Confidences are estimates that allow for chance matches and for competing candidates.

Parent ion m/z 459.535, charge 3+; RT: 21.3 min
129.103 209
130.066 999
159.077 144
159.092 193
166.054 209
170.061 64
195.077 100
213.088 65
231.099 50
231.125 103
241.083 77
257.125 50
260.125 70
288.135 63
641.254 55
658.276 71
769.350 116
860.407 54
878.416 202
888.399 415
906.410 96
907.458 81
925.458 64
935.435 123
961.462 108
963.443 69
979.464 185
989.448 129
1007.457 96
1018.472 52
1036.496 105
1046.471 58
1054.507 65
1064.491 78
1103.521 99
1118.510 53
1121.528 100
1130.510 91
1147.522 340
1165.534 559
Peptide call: EEEDRKHTWM(ox), good
PTMs: oxidation on M10
Formula: C57H85N17O21S
Share of listed intensity explained: 22%
Backbone bonds with an ion: 3 of 9
Protein's organism: Homo sapiens
Fragment assignments: 166.05 is y1; 159.09 is immonium W; 989.45 is y7; 769.35 is b6-H2O; 1007.46 is b8-H2O; 906.41 is b7-H2O; 241.08 is b2-H2O; 1054.51 is y8-CH4SO; 925.46 is y7-CH4SO; 288.14 is y2-CH4SO; 641.25 is b5-H2O; 1118.51 is y8; 231.10 is a2

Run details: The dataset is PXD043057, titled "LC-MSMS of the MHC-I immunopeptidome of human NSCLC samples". The sample is from Homo sapiens. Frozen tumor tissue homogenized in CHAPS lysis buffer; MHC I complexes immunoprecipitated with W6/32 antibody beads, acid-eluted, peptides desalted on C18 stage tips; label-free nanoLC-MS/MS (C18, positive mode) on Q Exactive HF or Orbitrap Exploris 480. The sample: material: lung tumor tissue; clinical group: non-small cell lung carcinoma; extract: MHC class I immunoprecipitation (W6/32), eluted peptides. The peptides were analyzed without enzymatic digestion.